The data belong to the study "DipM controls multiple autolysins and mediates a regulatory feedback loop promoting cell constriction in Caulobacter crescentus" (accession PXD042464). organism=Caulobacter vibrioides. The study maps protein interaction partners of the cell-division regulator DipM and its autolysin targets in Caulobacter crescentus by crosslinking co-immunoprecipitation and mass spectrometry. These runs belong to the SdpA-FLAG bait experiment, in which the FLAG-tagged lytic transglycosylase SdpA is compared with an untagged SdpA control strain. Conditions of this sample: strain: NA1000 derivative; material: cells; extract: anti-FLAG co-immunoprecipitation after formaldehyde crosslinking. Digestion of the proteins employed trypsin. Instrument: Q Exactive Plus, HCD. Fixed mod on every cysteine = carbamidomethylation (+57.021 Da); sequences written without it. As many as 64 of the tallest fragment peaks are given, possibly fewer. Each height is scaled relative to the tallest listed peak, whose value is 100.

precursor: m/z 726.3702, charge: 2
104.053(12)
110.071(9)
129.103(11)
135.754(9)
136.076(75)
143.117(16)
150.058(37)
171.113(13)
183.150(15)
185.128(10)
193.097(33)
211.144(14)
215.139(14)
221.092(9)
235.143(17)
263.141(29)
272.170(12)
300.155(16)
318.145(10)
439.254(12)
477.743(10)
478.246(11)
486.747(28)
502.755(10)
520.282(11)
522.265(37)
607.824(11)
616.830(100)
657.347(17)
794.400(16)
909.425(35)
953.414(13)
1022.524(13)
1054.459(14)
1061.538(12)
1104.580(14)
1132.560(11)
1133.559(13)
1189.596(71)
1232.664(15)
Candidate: YVGRPASASTAAGLM
Probability: 65%
Could also be: none
Observed mass: 1450.726 Da
Interpreted peaks: immonium M 104.053 | immonium Y 136.076 | y1 150.058 | a2 235.143 | b2 263.141 | b10-H2O^2+ 486.747 | b11-H2O^2+ 522.265 | b11 1061.538 | b13 1189.596